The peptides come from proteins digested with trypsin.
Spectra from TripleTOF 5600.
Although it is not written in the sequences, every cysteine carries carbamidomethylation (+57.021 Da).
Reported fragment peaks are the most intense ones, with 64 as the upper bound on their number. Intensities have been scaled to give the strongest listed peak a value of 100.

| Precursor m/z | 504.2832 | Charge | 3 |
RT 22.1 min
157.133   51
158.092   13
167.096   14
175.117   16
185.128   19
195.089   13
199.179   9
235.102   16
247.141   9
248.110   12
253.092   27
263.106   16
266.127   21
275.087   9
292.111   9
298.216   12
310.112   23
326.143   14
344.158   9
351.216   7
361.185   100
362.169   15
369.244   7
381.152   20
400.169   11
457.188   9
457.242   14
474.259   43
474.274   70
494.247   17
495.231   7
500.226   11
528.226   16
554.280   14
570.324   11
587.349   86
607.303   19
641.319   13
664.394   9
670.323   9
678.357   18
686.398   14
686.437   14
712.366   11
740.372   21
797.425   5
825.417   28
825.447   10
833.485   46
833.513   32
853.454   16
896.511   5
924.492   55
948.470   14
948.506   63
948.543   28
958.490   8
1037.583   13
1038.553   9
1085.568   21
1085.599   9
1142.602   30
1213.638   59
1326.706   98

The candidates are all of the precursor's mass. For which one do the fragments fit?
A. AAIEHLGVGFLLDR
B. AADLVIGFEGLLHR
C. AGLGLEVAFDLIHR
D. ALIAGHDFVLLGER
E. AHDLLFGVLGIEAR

D, that is, ALIAGHDFVLLGER.

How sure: confident, 99%
Fragment matches: 157.133 [a2], 158.092 [y1-NH3], 175.117 [y1], 185.128 [b2], 195.089 [GH internal], 253.092 [HD internal], 298.216 [b3], 310.112 [GHD internal], 344.158 [y3-NH3], 361.185 [y3], 362.169 [DFV internal], 369.244 [b4], 381.152 [AGHD internal], 457.242 [y4-NH3], 474.274 [y4], 570.324 [y5-NH3], 587.349 [y5], 678.357 [b7], 797.425 [a8], 825.417 [b8], 833.485 [y7], 924.492 [b9], 948.506 [y8], 1037.583 [b10], 1085.568 [y9], 1142.602 [y10], 1213.638 [y11], 1326.706 [y12]